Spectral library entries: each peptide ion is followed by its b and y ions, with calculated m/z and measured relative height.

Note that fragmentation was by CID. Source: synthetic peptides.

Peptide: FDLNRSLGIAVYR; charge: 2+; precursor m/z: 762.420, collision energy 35
263.1026 (I=0.01) b2
338.1823 (I=0.01) y2
339.7003 (I=0.01) y6 2+
367.1850 (I=0.01) b6 2+
376.1867 (I=0.01) b3
396.2423 (I=0.01) y7 2+
423.7271 (I=0.01) b7 2+
437.2507 (I=0.01) y3
490.2296 (I=0.01) b4
508.2878 (I=0.03) y4
517.8089 (I=0.01) y9 2+
544.2984 (I=0.01) b10 2+
574.8304 (I=0.01) y10 2+
593.8326 (I=0.01) b11 2+
621.3719 (I=0.01) y5
631.3724 (I=1.00) y11 2+
646.3307 (I=0.03) b5
675.3643 (I=0.01) b12 2+
678.3933 (I=0.06) y6
688.8859 (I=0.01) y12 2+
733.3628 (I=0.01) b6
791.4774 (I=0.03) y7
846.4468 (I=0.01) b7
878.5094 (I=0.10) y8
903.4683 (I=0.01) b8
1016.5524 (I=0.03) b9
1034.6106 (I=0.01) y9
1087.5895 (I=0.05) b10
1148.6534 (I=0.01) y10
1186.6578 (I=0.05) b11
1261.7375 (I=0.01) y11
1349.7212 (I=0.04) b12
1376.7645 (I=0.01) y12

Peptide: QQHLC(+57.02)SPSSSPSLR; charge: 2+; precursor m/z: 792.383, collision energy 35
257.1244 (I=0.01) b2
288.2030 (I=0.01) y2
367.1956 (I=0.01) y7 2+
394.1833 (I=0.02) b3
426.1951 (I=0.06) b7 2+
459.2380 (I=0.02) y9 2+
472.2878 (I=0.05) y4
507.2674 (I=0.01) b4
513.2271 (I=0.01) b9 2+
539.2533 (I=0.02) y10 2+
556.7431 (I=0.88) b10 2+
559.3198 (I=0.01) y5
595.7953 (I=0.02) y11 2+
605.2695 (I=0.03) b11 2+
646.3519 (I=0.03) y6
648.7855 (I=0.01) b12 2+
664.3248 (I=0.07) y12 2+
667.2980 (I=0.02) b5
705.3275 (I=0.01) b13 2+
728.3541 (I=0.11) y13 2+
733.3839 (I=0.03) y7
754.3301 (I=0.02) b6
830.4366 (I=0.02) y8
917.4687 (I=0.01) y9
938.4149 (I=0.01) b8
1025.4469 (I=0.02) b9
1077.4994 (I=0.01) y10
1112.4789 (I=1.00) b10
1190.5834 (I=0.01) y11
1209.5317 (I=0.01) b11
1327.6423 (I=0.03) y12
1409.6478 (I=0.03) b13
1455.7009 (I=0.04) y13

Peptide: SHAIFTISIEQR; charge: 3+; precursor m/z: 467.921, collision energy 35
152.0924 (I=0.01) y2 2+
175.1190 (I=0.05) y1
205.1133 (I=0.04) b4 2+
216.6137 (I=0.01) y3 2+
225.0982 (I=0.02) b2
273.1557 (I=0.16) y4 2+
278.6476 (I=0.01) b5 2+
296.1353 (I=0.01) b3
303.1775 (I=0.18) y2
316.6718 (I=0.66) y5 2+
329.1714 (I=0.05) b6 2+
373.2138 (I=0.23) y6 2+
385.7134 (I=0.59) b7 2+
409.2194 (I=0.03) b4
423.7376 (I=0.06) y7 2+
429.2294 (I=0.46) b8 2+
432.2201 (I=1.00) y3
485.7715 (I=0.24) b9 2+
497.2718 (I=0.01) y8 2+
545.3042 (I=0.41) y4
550.2928 (I=0.19) b10 2+
556.2878 (I=0.04) b5
589.3324 (I=0.05) y10 2+
614.3220 (I=0.12) b11 2+
632.3362 (I=0.98) y5
657.3355 (I=0.30) b6
745.4203 (I=0.04) y6
770.4196 (I=0.30) b7
846.4680 (I=0.01) y7
857.4516 (I=0.11) b8
970.5356 (I=0.01) b9

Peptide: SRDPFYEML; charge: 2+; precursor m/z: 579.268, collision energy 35
244.1404 (I=0.02) b2
263.1424 (I=0.09) y2
359.1674 (I=0.02) b3
392.1850 (I=0.04) y3
448.2009 (I=0.12) b7 2+
513.7211 (I=1.00) b8 2+
535.7524 (I=0.07) y8 2+
555.2483 (I=0.13) y4
603.2885 (I=0.08) b5
702.3167 (I=0.01) y5
766.3519 (I=0.15) b6
799.3695 (I=0.02) y6
895.3945 (I=0.24) b7
914.3964 (I=0.04) y7
1026.4349 (I=0.12) b8

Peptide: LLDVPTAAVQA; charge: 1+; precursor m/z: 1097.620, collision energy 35
317.1819 (I=0.01) y3
342.2024 (I=0.02) b3
388.2191 (I=0.01) y4
441.2708 (I=0.02) b4
459.2562 (I=0.02) y5
538.3235 (I=0.01) b5
560.3038 (I=0.01) y6
639.3712 (I=0.06) b6
657.3566 (I=0.79) y7
710.4083 (I=0.16) b7
756.4250 (I=0.09) y8
781.4454 (I=0.53) b8
871.4520 (I=0.02) y9
880.5139 (I=1.00) b9
984.5360 (I=0.01) y10
1008.5724 (I=0.64) b10

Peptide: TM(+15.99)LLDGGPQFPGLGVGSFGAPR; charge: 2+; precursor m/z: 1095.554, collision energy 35
343.2088 (I=0.01) y3
362.1744 (I=0.02) b3
400.2303 (I=0.02) y4
475.2585 (I=0.01) b4
509.2774 (I=0.01) y11 2+
547.2987 (I=0.03) y5
590.2854 (I=0.05) b5
631.3380 (I=0.01) y13 2+
634.3307 (I=0.02) y6
647.3069 (I=0.01) b6
691.3522 (I=0.18) y7
695.3673 (I=0.01) y14 2+
704.3284 (I=0.03) b7
743.8937 (I=0.01) y15 2+
772.4044 (I=0.01) y16 2+
790.4206 (I=0.05) y8
800.9152 (I=0.03) y17 2+
801.3811 (I=0.01) b8
847.4421 (I=0.24) y9
858.4286 (I=0.03) y18 2+
929.4397 (I=0.06) b9
960.5261 (I=0.04) y10
971.5127 (I=0.05) y20 2+
1017.5476 (I=0.05) y11
1045.0304 (I=0.02) y21 2+
1076.5081 (I=0.34) b10
1114.6003 (I=1.00) y12
1173.5609 (I=0.02) b11
1230.5823 (I=0.02) b12
1261.6688 (I=0.19) y13
1343.6664 (I=0.11) b13
1389.7274 (I=0.01) y14
1400.6879 (I=0.02) b14
1486.7802 (I=0.19) y15
1499.7562 (I=0.08) b15
1543.8016 (I=0.07) y16
1556.7777 (I=0.01) b16
1600.8230 (I=0.15) y17
1643.8098 (I=0.01) b17
1715.8500 (I=0.08) y18
1790.8782 (I=0.04) b18
1828.9341 (I=0.01) y19
1847.8997 (I=0.01) b19
1918.9368 (I=0.06) b20
1942.0181 (I=0.01) y20

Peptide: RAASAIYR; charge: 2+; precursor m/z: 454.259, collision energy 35
175.1190 (I=0.52) y1
228.1455 (I=0.08) b2
229.1295 (I=0.04) b5 2+
299.1826 (I=0.01) b3
305.1714 (I=0.03) y5 2+
338.1823 (I=0.08) y2
367.2032 (I=0.05) b7 2+
386.2146 (I=0.07) b4
451.2664 (I=0.01) y3
457.2518 (I=0.05) b5
522.3035 (I=0.07) y4
570.3358 (I=1.00) b6
609.3355 (I=0.14) y5
680.3726 (I=0.38) y6
733.3992 (I=0.90) b7
751.4097 (I=0.71) y7

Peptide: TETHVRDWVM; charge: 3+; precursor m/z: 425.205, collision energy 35
150.0583 (I=0.16) y1
231.0975 (I=0.02) b2
235.1057 (I=0.01) b4 2+
249.1267 (I=0.01) y2
332.1452 (I=0.01) b3
362.6905 (I=0.01) b6 2+
420.2039 (I=0.01) b7 2+
435.2061 (I=0.01) y3
469.2041 (I=0.01) b4
471.7343 (I=0.01) y7 2+
513.2436 (I=0.19) b8 2+
522.2582 (I=0.10) y8 2+
550.2330 (I=0.02) y4
562.7778 (I=1.00) b9 2+
568.2725 (I=0.01) b5
586.7795 (I=0.02) y9 2+
706.3341 (I=0.01) y5
724.3737 (I=0.01) b6
805.4025 (I=0.01) y6
839.4006 (I=0.01) b7
1025.4799 (I=0.01) b8

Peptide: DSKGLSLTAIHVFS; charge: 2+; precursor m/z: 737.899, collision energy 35
253.1183 (I=0.02) y2
331.1612 (I=0.02) b3
351.1951 (I=0.01) b7 2+
352.1867 (I=0.03) y3
387.7109 (I=0.01) y7 2+
388.1827 (I=0.03) b4
437.2375 (I=0.01) b9 2+
444.2529 (I=0.01) y8 2+
489.2456 (I=0.21) y4
493.7795 (I=0.01) b10 2+
501.2667 (I=0.11) b5
544.3110 (I=0.01) y10 2+
562.3090 (I=0.93) b11 2+
572.8217 (I=0.03) y11 2+
588.2988 (I=0.06) b6
602.3297 (I=0.21) y5
611.8431 (I=0.87) b12 2+
636.8691 (I=0.14) y12 2+
673.3668 (I=0.15) y6
680.3852 (I=0.49) y13 2+
685.3774 (I=1.00) b13 2+
701.3828 (I=0.22) b7
774.4145 (I=0.18) y7
802.4305 (I=0.07) b8
873.4677 (I=0.08) b9
887.4985 (I=0.10) y8
974.5306 (I=0.29) y9
986.5517 (I=0.32) b10
1087.6146 (I=0.05) y10
1123.6106 (I=0.12) b11
1144.6361 (I=0.23) y11
1222.6790 (I=0.07) b12
1272.7311 (I=0.01) y12
1359.7631 (I=0.01) y13
1369.7474 (I=0.01) b13

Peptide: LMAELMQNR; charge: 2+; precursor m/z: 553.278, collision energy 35
175.1190 (I=0.05) y1
245.1318 (I=0.24) b2
274.6341 (I=0.02) y4 2+
289.1619 (I=0.11) y2
316.1689 (I=0.10) b3
331.1761 (I=0.02) y5 2+
395.6974 (I=0.02) y6 2+
417.2205 (I=0.34) y3
431.2160 (I=0.15) y7 2+
445.2115 (I=0.21) b4
496.7362 (I=0.17) y8 2+
548.2609 (I=0.40) y4
558.2956 (I=0.03) b5
661.3450 (I=0.44) y5
689.3361 (I=0.18) b6
790.3876 (I=0.29) y6
817.3947 (I=0.11) b7
861.4247 (I=1.00) y7
931.4376 (I=0.05) b8
992.4652 (I=0.04) y8

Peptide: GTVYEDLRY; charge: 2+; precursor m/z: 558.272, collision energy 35
159.0764 (I=0.01) b2
182.0812 (I=0.23) y1
258.1448 (I=0.08) b3
338.1823 (I=0.27) y2
348.1716 (I=0.01) y5 2+
421.2082 (I=0.17) b4
429.7032 (I=0.08) y6 2+
451.2664 (I=0.21) y3
467.7351 (I=0.87) b8 2+
479.2375 (I=0.62) y7 2+
529.7613 (I=0.02) y8 2+
550.2507 (I=0.28) b5
566.2933 (I=0.34) y4
665.2777 (I=0.07) b6
695.3359 (I=0.69) y5
778.3618 (I=0.16) b7
858.3992 (I=1.00) y6
934.4629 (I=0.84) b8
957.4677 (I=0.15) y7

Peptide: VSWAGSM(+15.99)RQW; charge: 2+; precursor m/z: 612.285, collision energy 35
187.1077 (I=0.03) b2
205.0972 (I=0.04) y1
333.1557 (I=0.02) y2
362.1658 (I=0.01) y5 2+
373.1870 (I=0.11) b3
390.6765 (I=0.03) y6 2+
426.1951 (I=0.19) y7 2+
444.2242 (I=0.20) b4
446.2107 (I=0.04) b8 2+
489.2568 (I=0.12) y3
501.2456 (I=0.18) b5
510.2400 (I=0.68) b9 2+
519.2347 (I=1.00) y8 2+
562.7507 (I=0.26) y9 2+
588.2776 (I=0.12) b6
636.2922 (I=0.12) y4
723.3243 (I=0.22) y5
735.3130 (I=0.05) b7
780.3458 (I=0.84) y6
851.3829 (I=0.42) y7
891.4141 (I=0.10) b8
1019.4727 (I=0.17) b9
1037.4622 (I=0.08) y8
1124.4941 (I=0.03) y9